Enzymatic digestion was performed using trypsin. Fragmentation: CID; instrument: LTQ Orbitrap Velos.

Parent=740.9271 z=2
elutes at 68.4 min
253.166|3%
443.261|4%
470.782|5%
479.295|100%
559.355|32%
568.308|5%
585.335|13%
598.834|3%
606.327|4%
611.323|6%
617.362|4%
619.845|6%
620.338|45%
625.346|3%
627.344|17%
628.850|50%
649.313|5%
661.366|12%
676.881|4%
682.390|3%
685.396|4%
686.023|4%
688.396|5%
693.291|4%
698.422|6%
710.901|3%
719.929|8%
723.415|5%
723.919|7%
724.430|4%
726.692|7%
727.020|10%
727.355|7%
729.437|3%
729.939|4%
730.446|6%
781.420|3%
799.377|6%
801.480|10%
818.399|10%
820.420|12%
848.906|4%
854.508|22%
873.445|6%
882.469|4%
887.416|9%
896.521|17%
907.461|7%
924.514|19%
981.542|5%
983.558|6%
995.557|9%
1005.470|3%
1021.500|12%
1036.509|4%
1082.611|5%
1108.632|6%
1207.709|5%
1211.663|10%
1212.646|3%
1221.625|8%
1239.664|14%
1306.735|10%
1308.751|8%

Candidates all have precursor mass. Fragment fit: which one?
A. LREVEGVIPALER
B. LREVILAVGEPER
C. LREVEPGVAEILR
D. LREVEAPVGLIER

Answer: A
b and y ions matched: 10 for A, 5 for B, 8 for C and 7 for D.

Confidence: 99%
Peaks accounted for:
ion	m/z
b2-NH3	253.17
y5-NH3	568.31
y5	585.34
y11^2	606.33
b5	627.34
y6	698.42
y8	854.51
b8	896.52
y9	983.56
y10	1082.61
y11	1211.66
b12	1306.74